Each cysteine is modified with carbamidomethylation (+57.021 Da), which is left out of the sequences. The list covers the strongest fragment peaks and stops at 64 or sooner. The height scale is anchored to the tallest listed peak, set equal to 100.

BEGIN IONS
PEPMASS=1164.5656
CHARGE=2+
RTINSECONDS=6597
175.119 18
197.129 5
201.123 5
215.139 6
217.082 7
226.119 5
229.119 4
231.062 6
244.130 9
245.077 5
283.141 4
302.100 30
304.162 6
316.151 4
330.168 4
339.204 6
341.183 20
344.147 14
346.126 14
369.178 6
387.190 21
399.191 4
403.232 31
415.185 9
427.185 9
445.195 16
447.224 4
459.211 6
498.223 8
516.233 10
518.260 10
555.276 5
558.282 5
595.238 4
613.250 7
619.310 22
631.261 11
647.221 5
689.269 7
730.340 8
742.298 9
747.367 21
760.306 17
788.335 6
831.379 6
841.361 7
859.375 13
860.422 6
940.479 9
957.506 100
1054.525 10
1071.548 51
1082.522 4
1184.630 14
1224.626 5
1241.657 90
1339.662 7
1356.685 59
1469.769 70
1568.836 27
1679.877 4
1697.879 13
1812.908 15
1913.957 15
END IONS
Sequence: AN[+0.9840]DITDEVLDGLNPIQTDVER (prob. 95%)
PTMs: deamidation on N2 | Formula: C97H158N26O40 | Monoisotopic mass: 2327.1129 Da | Precursor mass error: +1.6 ppm | Explained intensity: 90% | Precursor neutral mass: 2327.117 Da | Order taken from the database: A1-D3, P14-I15
Interpreted peaks: 175.119: y1, 197.129: int IT-H2O, 201.123: int DI-CO, 215.139: int IT, 217.082: int TD, 229.119: int DI, 231.062: int N[+0.9840]D, 245.077: int DE, 302.100: b3, 304.162: y2, 316.151: int TDV, 330.168: int DIT, 339.204: int PIQ, 344.147: int N[+0.9840]DI, 346.126: int TDE, 387.190: a4, 403.232: y3, 415.185: b4, 445.195: int N[+0.9840]DIT, 459.211: int ITDE, 498.223: b5-H2O, 516.233: b5, 518.260: y4, 555.276: int PIQTD, 613.250: b6-H2O, 619.310: y5, 631.261: b6, 730.340: y6-NH3, 742.298: b7-H2O, 747.367: y6, 760.306: b7, 831.379: a8, 841.361: b8-H2O, 859.375: b8, 940.479: y8-NH3, 957.506: y8, 1054.525: y9-NH3, 1071.548: y9, 1184.630: y10, 1224.626: y11-NH3, 1241.657: y11, 1339.662: y12-NH3, 1356.685: y12, 1469.769: y13, 1568.836: y14, 1679.877: y15-H2O, 1697.879: y15, 1812.908: y16, 1913.957: y17

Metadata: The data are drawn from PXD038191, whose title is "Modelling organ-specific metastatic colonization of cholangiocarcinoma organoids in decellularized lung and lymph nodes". The sample was taken from Homo sapiens. Conditions of this sample: material: decellularized lung tissue. Cleaved with trypsin. Mass spectrometer: Orbitrap Fusion Lumos. Fragmentation method: HCD.